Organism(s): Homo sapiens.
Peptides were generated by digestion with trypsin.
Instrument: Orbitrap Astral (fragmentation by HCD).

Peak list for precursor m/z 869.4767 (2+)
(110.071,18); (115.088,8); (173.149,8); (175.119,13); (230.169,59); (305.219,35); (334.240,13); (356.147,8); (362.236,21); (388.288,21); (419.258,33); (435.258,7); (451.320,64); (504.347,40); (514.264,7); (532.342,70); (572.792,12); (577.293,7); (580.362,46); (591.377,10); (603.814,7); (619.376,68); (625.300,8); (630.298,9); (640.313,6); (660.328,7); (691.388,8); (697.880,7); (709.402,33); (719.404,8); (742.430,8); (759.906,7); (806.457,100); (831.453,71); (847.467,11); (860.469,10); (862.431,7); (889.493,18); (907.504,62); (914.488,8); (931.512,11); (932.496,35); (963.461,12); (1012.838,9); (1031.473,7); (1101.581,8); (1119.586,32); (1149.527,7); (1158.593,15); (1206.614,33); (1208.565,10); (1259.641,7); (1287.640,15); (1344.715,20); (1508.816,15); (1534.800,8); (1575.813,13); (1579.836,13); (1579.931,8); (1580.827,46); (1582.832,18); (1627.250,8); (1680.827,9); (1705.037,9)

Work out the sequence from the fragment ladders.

Neutral precursor mass: 1736.939 Da, from m/z 869.4767 at charge 2+.

y ions: C-terminus first, starting mass water plus a proton (19.018):
y1 451.320: +432.302 = K(+304.21)
y2 580.362: +129.042 = E
y3 709.402: +129.040 = E
y4 806.457: +97.055 = P
y5 907.504: +101.047 = T
y7 1119.586: +212.082 = a gap that may be D + P (this step gives no order)
y8 1206.614: +87.028 = S
What remains between the final y ion and the whole peptide (MH+)? 531.33 = a gap that may be A + R, or L/I + N, or Q + V, after taking off the terminal +304.21 (this step gives no order)

b-ion series, N-terminus onward, starting at 1.007 (a proton):
b1 362.236: +361.229 = G with the terminal +304.21
b2 419.258: +57.022 = G
b3 532.342: +113.084 = L/I
b4 619.376: +87.034 = S
b6 831.453: +212.077 = a gap that may be D + P (this step gives no order)
b7 932.496: +101.043 = T
b9 1158.593: +226.097 = a gap that may be E + P (this step gives no order)
b10 1287.640: +129.047 = E
From the end of the b ladder to the whole peptide (MH+, less water): 432.30 = K(+304.21)

These singly charged ions give only part of the sequence: (+304.21)-GGLS[212.077 Da]TPEEK(+304.21). Mass does not tell L from I, so L stands for either.

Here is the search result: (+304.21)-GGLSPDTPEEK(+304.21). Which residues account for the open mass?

- PD: calculated 212.080, observed 212.077
Peptide mass: 1736.944 Da (calculated).

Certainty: 0.99
Identified fragments: 334.240 [a1+]; 356.147 [internal-PEE]; 362.236 [b1+]; 419.258 [b2+]; 451.320 [y1+]; 504.347 [a3+]; 532.342 [b3+]; 580.362 [y2+]; 591.377 [a4+]; 603.814 [y8++]; 619.376 [b4+]; 691.388 [y3-H2O+]; 709.402 [y3+]; 806.457 [y4+]; 831.453 [b6+]; 860.469 [parent-H2O++]; 889.493 [y5-H2O+]; 907.504 [y5+]; 914.488 [b7-H2O+]; 932.496 [b7+]; 1101.581 [y7-H2O+]; 1119.586 [y7+]; 1158.593 [b9+]; 1206.614 [y8+]; 1259.641 [a10+]; 1287.640 [b10+]